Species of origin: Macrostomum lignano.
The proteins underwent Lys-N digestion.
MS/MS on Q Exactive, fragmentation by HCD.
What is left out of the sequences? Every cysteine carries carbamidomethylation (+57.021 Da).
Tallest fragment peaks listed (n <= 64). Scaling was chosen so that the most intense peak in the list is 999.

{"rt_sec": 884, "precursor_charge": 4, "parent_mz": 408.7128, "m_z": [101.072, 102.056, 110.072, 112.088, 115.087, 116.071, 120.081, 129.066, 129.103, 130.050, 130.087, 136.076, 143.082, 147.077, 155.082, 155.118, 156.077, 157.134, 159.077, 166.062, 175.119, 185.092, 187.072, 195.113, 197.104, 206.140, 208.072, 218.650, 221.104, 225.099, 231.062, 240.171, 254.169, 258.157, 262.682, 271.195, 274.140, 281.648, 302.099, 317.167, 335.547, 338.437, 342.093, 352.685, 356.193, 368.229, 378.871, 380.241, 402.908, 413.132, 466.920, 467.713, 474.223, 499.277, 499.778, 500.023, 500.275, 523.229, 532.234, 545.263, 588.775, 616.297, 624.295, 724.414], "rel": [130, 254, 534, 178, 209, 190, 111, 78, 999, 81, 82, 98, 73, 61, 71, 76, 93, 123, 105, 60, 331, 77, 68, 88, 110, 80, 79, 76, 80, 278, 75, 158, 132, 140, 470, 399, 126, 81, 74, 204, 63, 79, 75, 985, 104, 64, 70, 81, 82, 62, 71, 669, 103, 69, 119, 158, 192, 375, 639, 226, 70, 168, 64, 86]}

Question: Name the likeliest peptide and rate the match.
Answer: KKQALEDDAAACRR
Reliability: 0.99

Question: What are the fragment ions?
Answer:
| m/z | ion |
|---|---|
| 101.072 | Imm-Q |
| 102.056 | Imm-E |
| 112.088 | Imm-R-NH3 |
| 115.087 | int AA-CO |
| 129.103 | b2++ |
| 143.082 | int AA |
| 159.077 | int DA-CO |
| 175.119 | y1 |
| 187.072 | int DA |
| 231.062 | int DD |
| 240.171 | b2-NH3 |
| 281.648 | y4++ |
| 302.099 | int DDA |
| 317.167 | y5++ |
| 352.685 | y6++ |
| 368.229 | b3-NH3 |
| 467.713 | y8++ |
| 474.223 | y3-NH3 |
| 523.229 | y9-H2O++ |
| 532.234 | y9++ |
| 545.263 | y4-NH3 |
| 588.775 | y10++ |
| 616.297 | y5-NH3 |
| 624.295 | y11++ |

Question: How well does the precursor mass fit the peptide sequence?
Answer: Theoretical m/z = 408.7125, thus error = +0.7 ppm.

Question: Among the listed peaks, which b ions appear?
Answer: b2.

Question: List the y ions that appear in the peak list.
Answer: y1, y4, y5, y6, y8, y9, y10 and y11.